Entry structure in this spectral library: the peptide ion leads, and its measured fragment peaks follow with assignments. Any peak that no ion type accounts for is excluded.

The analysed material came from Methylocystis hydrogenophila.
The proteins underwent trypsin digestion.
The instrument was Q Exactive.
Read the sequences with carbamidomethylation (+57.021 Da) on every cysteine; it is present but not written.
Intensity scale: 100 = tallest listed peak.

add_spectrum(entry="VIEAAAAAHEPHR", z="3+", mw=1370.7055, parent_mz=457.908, mz_array=[102.055, 110.072, 115.087, 143.082, 173.092, 175.119, 185.165, 201.087, 213.160, 214.119, 215.139, 225.124, 243.134, 254.115, 272.123, 296.160, 314.170, 338.171, 343.162, 373.687, 409.234, 444.726, 480.243, 515.763, 538.274, 571.278, 580.284, 636.828, 675.331, 746.369, 817.405, 888.439, 959.476], intensity_array=[17, 32, 11, 21, 13, 25, 100, 44, 28, 9, 56, 8, 29, 6, 11, 15, 11, 9, 7, 10, 34, 14, 20, 32, 15, 27, 57, 12, 29, 27, 23, 12, 7], label=["immonium E", "immonium H", "int AA-CO", "int AA", "int EA-CO", "y1", "a2", "int EA", "b2", "int AAA", "int IE-CO", "int IE-H2O", "int IE", "int EAA-H2O", "int EAA", "int IEA-H2O", "int IEA", "y5^2", "int EAAA", "y6^2", "y3", "y8^2", "y9^2", "y10^2", "y4", "y11-H2O^2", "y11^2", "y12^2", "y5", "y6", "y7", "y8", "y9"])
ID confidence: 0.99

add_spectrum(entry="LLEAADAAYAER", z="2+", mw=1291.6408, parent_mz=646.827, mz_array=[102.055, 136.076, 173.092, 175.119, 183.076, 187.071, 199.181, 201.087, 215.139, 227.175, 243.134, 254.113, 258.108, 272.124, 304.162, 314.171, 328.223, 329.146, 338.208, 356.218, 358.172, 375.198, 385.208, 387.151, 427.256, 521.240, 538.263, 609.300, 680.336, 795.363, 866.400, 937.437, 1048.472, 1066.480, 1179.565], intensity_array=[3, 2, 5, 14, 3, 2, 100, 7, 5, 58, 12, 3, 3, 4, 3, 10, 2, 2, 2, 17, 2, 10, 6, 3, 6, 2, 19, 23, 38, 43, 48, 57, 9, 75, 7], label=["immonium E", "immonium Y", "int EA-CO", "y1", "int EA-H2O", "int AD", "a2", "int EA", "int LE-CO", "b2", "int LE", "int EAA-H2O", "int AAD", "int EAA", "y2", "int LEA", "a3", "int AADA", "b3-H2O", "b3", "y3-NH3", "y3", "int LEAA", "int EAAD", "b4", "y4-NH3", "y4", "y5", "y6", "y7", "y8", "y9", "y10-H2O", "y10", "y11"])
ID confidence: 0.99